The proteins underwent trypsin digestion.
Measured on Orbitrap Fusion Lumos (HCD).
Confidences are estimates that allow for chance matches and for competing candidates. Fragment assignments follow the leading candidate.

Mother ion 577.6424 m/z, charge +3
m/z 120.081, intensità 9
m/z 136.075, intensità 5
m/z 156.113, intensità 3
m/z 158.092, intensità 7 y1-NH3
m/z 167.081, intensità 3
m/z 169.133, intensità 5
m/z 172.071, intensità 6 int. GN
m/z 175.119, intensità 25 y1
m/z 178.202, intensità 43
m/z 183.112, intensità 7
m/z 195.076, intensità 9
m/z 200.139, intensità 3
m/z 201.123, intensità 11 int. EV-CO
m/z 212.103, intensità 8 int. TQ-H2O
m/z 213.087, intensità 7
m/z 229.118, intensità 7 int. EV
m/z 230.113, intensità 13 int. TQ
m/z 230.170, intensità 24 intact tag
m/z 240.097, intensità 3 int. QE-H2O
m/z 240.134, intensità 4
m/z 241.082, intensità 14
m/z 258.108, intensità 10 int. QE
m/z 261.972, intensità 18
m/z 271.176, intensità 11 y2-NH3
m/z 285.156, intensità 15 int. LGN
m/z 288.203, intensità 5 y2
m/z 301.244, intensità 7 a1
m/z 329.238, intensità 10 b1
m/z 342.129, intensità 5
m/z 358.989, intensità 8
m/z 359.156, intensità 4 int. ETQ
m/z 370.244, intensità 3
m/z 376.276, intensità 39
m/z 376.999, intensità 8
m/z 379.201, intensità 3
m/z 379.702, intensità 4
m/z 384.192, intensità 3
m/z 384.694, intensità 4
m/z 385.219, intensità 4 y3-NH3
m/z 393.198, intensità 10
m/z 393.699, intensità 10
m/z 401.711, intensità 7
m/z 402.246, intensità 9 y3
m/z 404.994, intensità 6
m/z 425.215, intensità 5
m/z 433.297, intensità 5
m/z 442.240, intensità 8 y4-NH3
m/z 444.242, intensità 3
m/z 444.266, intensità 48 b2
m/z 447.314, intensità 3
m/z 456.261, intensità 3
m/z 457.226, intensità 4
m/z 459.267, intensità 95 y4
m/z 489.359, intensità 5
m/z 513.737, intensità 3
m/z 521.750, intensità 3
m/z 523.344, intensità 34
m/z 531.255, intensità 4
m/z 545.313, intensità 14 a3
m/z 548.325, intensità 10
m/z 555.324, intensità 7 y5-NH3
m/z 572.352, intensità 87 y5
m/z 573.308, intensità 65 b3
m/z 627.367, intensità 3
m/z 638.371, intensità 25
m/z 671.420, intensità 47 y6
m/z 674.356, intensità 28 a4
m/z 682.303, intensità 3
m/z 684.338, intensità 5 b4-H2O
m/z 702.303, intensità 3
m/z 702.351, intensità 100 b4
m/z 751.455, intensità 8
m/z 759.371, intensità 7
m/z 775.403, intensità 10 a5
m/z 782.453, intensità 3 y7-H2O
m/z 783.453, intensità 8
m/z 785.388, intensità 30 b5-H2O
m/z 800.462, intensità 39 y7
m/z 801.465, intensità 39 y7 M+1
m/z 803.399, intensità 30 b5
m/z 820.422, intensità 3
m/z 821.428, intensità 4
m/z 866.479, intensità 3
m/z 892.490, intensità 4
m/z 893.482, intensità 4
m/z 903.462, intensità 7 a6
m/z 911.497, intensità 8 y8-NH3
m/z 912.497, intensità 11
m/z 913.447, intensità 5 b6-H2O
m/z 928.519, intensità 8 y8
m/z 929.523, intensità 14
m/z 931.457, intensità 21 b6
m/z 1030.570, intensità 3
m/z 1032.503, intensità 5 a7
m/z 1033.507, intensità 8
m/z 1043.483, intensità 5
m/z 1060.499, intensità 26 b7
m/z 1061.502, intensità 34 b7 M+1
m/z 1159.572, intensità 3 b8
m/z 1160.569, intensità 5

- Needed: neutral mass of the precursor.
  In daltons, 1729.905, from (m/z − 1.00728) × 3.

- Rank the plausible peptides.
  [TMT6plex]-VDEETQEVLGNLR, probability 0.99

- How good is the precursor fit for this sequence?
  The calculated value is m/z 577.6423, and the resulting error is +0.3 ppm.

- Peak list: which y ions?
  y1, y2, y3, y4, y5, y6, y7 and y8.